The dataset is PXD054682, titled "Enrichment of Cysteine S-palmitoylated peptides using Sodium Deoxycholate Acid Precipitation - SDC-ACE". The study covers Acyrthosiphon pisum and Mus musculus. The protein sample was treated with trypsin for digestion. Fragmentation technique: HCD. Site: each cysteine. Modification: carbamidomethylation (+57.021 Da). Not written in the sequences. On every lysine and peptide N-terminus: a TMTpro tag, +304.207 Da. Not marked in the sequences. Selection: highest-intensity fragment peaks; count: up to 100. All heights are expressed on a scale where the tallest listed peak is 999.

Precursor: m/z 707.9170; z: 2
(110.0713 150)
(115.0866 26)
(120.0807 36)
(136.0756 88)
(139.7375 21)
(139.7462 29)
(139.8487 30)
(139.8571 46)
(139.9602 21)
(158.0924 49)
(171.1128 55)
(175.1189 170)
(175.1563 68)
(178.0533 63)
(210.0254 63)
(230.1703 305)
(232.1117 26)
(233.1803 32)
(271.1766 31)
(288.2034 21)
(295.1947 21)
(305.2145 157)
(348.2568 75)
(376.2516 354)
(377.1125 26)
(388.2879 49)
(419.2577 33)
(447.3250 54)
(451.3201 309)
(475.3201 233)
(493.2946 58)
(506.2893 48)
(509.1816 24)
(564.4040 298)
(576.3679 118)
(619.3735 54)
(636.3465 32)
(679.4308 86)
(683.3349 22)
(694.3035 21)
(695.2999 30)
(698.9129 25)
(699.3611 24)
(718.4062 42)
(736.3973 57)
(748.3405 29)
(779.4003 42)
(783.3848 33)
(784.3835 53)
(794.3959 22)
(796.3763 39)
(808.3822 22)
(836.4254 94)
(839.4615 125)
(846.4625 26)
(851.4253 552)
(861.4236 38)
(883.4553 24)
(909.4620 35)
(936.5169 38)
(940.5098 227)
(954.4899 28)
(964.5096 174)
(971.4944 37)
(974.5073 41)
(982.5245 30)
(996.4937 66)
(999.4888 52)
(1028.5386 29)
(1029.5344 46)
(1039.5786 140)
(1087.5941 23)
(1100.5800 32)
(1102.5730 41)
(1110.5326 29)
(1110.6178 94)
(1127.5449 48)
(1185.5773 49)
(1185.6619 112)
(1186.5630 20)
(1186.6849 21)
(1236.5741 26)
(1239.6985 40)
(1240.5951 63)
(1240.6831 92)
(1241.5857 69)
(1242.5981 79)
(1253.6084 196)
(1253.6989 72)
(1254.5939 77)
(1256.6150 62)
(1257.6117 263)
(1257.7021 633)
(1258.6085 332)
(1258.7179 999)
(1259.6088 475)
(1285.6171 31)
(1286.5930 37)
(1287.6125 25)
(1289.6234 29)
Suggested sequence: AVTCDIK (high, 99%)
Modified residues: only the fixed ones
Elemental formula: C49[13C]14H109N11[15N]4O18S
Monoisotopic mass: 1413.8147 Da
Precursor error: +3.4 ppm
Backbone bonds with an ion: 6 of 6
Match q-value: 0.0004
Assignments:
| m/z | ion |
|---|---|
| 305.21 | cleaved tag |
| 348.26 | a(1) |
| 376.25 | b(1) |
| 377.11 | int(TCD) |
| 447.33 | a(2) |
| 451.32 | y(1) |
| 475.32 | b(2) |
| 564.40 | y(2) |
| 576.37 | b(3) |
| 679.43 | y(3) |
| 698.91 | precursor-H2O++ |
| 736.40 | b(4) |
| 839.46 | y(4) |
| 851.43 | b(5) |
| 936.52 | a(6) |
| 940.51 | y(5) |
| 964.51 | b(6) |
| 1039.58 | y(6) |